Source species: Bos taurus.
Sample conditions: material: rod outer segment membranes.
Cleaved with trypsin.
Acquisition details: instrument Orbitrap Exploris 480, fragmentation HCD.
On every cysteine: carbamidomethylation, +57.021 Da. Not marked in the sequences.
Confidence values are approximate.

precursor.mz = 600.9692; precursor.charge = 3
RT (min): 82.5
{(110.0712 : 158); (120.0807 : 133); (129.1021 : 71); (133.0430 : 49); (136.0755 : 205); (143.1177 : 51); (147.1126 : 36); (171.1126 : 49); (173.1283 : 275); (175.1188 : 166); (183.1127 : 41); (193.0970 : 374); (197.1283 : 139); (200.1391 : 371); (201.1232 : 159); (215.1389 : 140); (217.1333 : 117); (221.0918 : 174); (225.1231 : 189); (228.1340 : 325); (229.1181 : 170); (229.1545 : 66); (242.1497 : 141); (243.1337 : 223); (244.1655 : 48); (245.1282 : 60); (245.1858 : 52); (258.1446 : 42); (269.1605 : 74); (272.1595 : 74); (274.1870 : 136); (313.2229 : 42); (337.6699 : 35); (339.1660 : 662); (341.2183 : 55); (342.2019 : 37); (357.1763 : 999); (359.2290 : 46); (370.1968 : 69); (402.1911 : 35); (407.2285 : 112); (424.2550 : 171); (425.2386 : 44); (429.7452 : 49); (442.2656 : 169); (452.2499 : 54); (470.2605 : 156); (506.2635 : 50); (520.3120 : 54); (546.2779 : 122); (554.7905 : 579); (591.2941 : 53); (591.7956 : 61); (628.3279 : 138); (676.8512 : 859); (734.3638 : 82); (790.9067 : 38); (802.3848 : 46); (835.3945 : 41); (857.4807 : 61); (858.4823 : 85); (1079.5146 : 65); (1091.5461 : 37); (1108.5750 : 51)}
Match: GYLDPFPPEERPEVR
ID confidence: 99%
Alternatives: none
Modified residues: none
Elemental formula: C82H121N21O25
Monoisotopic mass: 1799.8842 Da
Intensity explained: 33%
Bonds covered: 8 of 14
Protein's organism: Bos taurus
Cleavage: one end was not made by the enzyme
Labelled peaks:
mz,ion
175.1188,y1
274.1870,y2
506.2635,y8²⁺
1108.5750,y9
554.7905,y9²⁺
628.3279,y10²⁺
676.8512,y11²⁺
734.3638,y12²⁺
790.9067,y13²⁺
221.0918,b2
1091.5461,y9-NH3
546.2779,y9-NH3²⁺
193.0970,a2
120.0807,immonium F
136.0755,immonium Y